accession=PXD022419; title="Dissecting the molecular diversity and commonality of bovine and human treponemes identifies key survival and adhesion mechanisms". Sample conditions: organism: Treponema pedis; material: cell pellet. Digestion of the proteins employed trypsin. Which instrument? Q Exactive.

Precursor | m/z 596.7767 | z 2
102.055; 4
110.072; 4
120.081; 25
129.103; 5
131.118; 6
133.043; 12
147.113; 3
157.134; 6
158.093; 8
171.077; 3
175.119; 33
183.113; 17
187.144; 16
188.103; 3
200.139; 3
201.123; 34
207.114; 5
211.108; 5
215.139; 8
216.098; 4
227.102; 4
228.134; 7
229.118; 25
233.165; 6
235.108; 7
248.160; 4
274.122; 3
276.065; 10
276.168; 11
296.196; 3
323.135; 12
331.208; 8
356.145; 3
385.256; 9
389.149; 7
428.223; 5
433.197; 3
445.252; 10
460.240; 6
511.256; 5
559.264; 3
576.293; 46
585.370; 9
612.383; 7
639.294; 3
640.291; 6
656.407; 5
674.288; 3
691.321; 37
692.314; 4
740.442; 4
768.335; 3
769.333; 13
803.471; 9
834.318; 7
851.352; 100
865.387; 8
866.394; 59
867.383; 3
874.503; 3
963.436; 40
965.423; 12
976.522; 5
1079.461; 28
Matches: {"LDIC(cam)DMNGVR": 0.99}
PTMs: carbamidomethylation on C4
Chemical formula: C47H81N15O17S2
Error: +1.0 ppm
Intensity explained: 50%
Bonds covered: 8 of 9
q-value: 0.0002
Order taken from the database: G8-V9
Peaks accounted for:
* 133.043 = C(cam) immonium
* 158.093 = y1-NH3
* 175.119 = y1
* 201.123 = a2
* 211.108 = b2-H2O
* 229.118 = b2
* 274.122 = int(IC(cam))
* 276.065 = int(C(cam)D)
* 331.208 = y3
* 389.149 = int(DIC(cam))
* 428.223 = y4-NH3
* 445.252 = y4
* 559.264 = y5-NH3
* 576.293 = y5
* 674.288 = y6-NH3
* 691.321 = y6
* 834.318 = y7-NH3
* 851.352 = y7
* 1079.461 = y9